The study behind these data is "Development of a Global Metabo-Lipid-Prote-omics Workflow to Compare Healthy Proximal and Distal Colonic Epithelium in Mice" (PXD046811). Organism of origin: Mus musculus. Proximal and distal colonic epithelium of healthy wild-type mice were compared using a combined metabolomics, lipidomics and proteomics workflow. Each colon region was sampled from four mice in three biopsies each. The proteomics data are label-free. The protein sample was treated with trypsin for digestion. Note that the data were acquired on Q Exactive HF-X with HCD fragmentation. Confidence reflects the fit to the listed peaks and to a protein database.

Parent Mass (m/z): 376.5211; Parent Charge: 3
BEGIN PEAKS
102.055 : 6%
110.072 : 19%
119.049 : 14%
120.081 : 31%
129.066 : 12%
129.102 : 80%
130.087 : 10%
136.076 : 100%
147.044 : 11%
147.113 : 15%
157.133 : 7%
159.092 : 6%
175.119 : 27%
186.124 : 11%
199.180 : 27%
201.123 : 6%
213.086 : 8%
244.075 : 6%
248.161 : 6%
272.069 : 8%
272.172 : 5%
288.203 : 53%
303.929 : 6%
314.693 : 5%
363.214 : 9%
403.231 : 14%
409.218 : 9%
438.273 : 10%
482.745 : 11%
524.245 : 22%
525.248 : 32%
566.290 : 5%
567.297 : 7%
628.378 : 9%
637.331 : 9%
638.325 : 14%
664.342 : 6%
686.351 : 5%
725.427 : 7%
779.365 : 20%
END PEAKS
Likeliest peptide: YGKDFNDIR, firm
Explained intensity: 39%; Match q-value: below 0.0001; Order not fixed by the main ion series: G2-K3, F5-N6
Explained peaks: 136.076 = Imm-Y | 288.203 = y2 | 120.081 = Imm-F | 175.119 = y1 | 779.365 = y6 | 403.231 = y3 | 482.745 = y8 2+ | 664.342 = y5